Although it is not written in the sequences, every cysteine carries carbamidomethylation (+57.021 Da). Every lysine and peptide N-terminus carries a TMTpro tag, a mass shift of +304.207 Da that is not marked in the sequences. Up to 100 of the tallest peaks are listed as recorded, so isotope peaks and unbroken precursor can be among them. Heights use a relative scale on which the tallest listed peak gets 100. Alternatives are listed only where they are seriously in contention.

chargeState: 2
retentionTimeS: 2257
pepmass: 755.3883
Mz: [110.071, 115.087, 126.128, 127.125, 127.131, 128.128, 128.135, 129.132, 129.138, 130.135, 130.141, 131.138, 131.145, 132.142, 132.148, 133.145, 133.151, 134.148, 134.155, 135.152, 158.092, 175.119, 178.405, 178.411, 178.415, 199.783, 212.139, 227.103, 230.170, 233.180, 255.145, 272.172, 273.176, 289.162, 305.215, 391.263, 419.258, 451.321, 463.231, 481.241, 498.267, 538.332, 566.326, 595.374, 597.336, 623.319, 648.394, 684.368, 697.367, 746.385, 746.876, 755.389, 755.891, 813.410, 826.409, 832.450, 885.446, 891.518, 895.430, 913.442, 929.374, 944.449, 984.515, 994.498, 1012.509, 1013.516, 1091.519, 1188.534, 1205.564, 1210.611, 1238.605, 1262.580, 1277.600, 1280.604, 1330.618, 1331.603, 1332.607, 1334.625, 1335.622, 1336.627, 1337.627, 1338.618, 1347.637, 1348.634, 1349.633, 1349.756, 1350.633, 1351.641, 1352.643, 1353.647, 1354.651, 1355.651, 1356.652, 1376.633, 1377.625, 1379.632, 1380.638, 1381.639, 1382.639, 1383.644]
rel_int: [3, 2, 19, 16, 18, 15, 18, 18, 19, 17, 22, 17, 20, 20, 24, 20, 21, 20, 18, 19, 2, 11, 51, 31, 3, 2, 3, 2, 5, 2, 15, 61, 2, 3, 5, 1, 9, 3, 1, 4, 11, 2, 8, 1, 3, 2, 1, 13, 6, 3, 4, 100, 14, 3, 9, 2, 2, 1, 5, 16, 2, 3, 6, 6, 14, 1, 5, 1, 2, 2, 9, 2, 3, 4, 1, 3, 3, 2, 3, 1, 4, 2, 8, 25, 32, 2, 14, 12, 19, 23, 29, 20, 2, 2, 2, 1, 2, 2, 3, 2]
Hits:
1) NFMESVPEPR (prob. 99%)
Mods: only the fixed ones
Calculated monoisotopic mass: 1508.7618 Da
Mass error: +0.2 ppm
Intensity explained: 67%
Bonds covered: 8 of 9
Source protein: Protein 4.1 (EPB41, P11171)
Residues: 691-700
Taxon: Homo sapiens
Observed mass: 1508.762 Da
What each peak is: 175.119 y1, 272.172 y2, 498.267 y4, 597.336 y5, 684.368 y6, 813.410 y7, 944.449 y8, 1091.519 y9, 419.258 b1, 566.326 b2, 697.367 b3, 826.409 b4, 913.442 b5, 1012.509 b6, 1238.605 b8, 158.092 y1-NH3, 255.145 y2-NH3, 481.241 y4-NH3, 895.430 b5-H2O, 994.498 b6-H2O, 391.263 a1, 538.332 a2, 885.446 a5, 984.515 a6, 1210.611 a8, 746.385 parent-H2O++, 746.876 parent-NH3++, 755.389 parent++, 227.103 internal PE, 305.215 intact tag, 126.128 reporter, 127.125 reporter, 127.131 reporter, 128.128 reporter, 128.135 reporter, 129.132 reporter, 129.138 reporter, 130.135 reporter, 130.141 reporter, 131.138 reporter, 131.145 reporter, 132.142 reporter, 132.148 reporter, 133.145 reporter, 133.151 reporter, 134.148 reporter, 134.155 reporter, 135.152 reporter, 273.176 y2 isotope, 755.891 parent++ isotope, 1013.516 b6 isotope

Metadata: Taxon: Homo sapiens. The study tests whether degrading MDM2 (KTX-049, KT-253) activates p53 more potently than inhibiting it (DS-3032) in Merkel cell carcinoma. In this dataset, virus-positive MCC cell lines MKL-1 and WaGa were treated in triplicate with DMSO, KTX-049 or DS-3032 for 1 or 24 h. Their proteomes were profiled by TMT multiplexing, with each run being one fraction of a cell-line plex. Peptides were produced with trypsin as the protease. Which instrument and fragmentation? Orbitrap Fusion Lumos and HCD.